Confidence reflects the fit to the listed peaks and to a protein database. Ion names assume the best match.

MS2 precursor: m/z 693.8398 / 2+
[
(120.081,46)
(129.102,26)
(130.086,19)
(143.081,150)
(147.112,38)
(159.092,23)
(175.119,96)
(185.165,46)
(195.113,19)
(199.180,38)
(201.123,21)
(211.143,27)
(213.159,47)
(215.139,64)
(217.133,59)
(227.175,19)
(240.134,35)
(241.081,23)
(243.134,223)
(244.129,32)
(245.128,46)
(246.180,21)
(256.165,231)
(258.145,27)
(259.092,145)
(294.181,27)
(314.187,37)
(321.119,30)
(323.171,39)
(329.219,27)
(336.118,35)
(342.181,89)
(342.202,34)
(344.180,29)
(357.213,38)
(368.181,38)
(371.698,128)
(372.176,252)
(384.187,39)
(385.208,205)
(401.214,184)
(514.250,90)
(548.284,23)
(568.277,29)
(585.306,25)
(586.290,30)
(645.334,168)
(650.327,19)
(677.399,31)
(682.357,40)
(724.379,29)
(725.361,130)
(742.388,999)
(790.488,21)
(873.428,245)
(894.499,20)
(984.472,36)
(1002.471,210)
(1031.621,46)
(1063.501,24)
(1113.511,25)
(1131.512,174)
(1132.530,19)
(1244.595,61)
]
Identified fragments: 120.081 -> Imm-F, 143.081 -> b1, 175.119 -> y1, 195.113 -> int. PP, 215.139 -> int. LE-28, 217.133 -> int. PF-28, 241.081 -> int. EE-18, 243.134 -> int. LE, 245.128 -> int. PF, 256.165 -> b2, 259.092 -> int. EE, 323.171 -> y5^2, 342.181 -> int. PPF, 357.213 -> a3, 371.698 -> y6^2, 372.176 -> int. LEE, 384.187 -> y3-17, 385.208 -> b3, 401.214 -> y3, 514.250 -> b4, 548.284 -> y4, 568.277 -> int. PPFPE, 645.334 -> y5, 724.379 -> y6-18, 725.361 -> y6-17, 742.388 -> y6, 873.428 -> y7, 1002.471 -> y8, 1113.511 -> y9-18, 1131.512 -> y9, 1244.595 -> y10
Shortlist:
  [+43.0058]-VLEEMPPFPER, probability 99%
Cleavages seen: 9 of 10; Measured neutral mass: 1385.665 Da

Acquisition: The sample was taken from Homo sapiens. The sample: clinical group: histologically normal; time: adult; material: monocytes; extract: basic reversed-phase peptide fractionation; method: basic reversed-phase fractionation, LTQ Orbitrap Elite; fraction: 07. Tandem mass spectra were obtained by HCD.